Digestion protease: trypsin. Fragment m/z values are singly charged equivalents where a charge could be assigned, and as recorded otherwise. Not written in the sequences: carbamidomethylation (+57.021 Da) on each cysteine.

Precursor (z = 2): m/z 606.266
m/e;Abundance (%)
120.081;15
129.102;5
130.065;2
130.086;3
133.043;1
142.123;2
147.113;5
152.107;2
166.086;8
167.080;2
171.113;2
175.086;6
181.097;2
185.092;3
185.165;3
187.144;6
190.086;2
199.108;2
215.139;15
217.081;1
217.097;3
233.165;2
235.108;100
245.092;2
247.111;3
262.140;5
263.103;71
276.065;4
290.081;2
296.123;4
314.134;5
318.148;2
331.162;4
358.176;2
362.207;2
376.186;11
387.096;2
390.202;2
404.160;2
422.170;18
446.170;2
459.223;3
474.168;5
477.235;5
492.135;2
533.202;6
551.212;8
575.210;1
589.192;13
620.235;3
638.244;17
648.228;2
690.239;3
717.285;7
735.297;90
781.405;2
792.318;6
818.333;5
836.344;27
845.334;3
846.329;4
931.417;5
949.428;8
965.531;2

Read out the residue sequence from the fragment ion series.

The precursor is at m/z 606.266, its charge is 2+, and its neutral mass is 1210.517 Da.

Start at 19.018 (water plus a proton) and follow the y series from the C-terminus:
y1 147.113: +128.095 = K
y2 262.140: +115.027 = D
y3 422.170: +160.030 = C(+57.02)
y4 551.212: +129.042 = E
y5 638.244: +87.032 = S
y6 735.297: +97.053 = P
y7 836.344: +101.047 = T
y8 949.428: +113.084 = L/I
Gap between the last y ion and the whole peptide (MH+): 262.10 = maybe D + F, or M + M; order not shown

b series read N-terminus first; origin at a proton (1.007):
b2 263.103: +262.096 = maybe D + F, or M + M; order not shown
b3 376.186: +113.083 = L/I
b4 477.235: +101.049 = T

These singly charged ions give only part of the sequence: <262.096>LTPSECDK. Any L could be I.

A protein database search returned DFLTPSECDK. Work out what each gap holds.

262.096 Da is DF, whose residues add up to 262.095.
The peptide's calculated mass is 1210.518 Da.

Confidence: near certain, 99%
Annotation: a2 235.11 | y6 735.30 | b2 263.10 | y7 836.34 | y3 422.17 | y5 638.24 | imm. F 120.08 | int. LT 215.14 | int. PSECD 589.19 | b3 376.19 | y4 551.21 | y8 949.43 | y6-18 717.29 | int. LT-28 187.14 | y4-18 533.20 | y1 147.11 | b4 477.24 | int. PSEC 474.17 | y7-18 818.33 | y1-18 129.10 | int. PSE 314.13 | y2 262.14 | y8-18 931.42 | int. PSE-18 296.12 | int. CD 276.07 | int. PS 185.09 | b4-18 459.22 | y1-17 130.09 | y5-18 620.24 | y3-18 404.16 | int. TP 199.11 | int. TP-28 171.11 | int. FLT 362.21 | b3-18 358.18 | b2-18 245.09 | int. SECD 492.14 | int. EC 290.08 | int. TP-18 181.10 | int. PS-18 167.08 | imm. C(cam) 133.04 | int. SE 217.08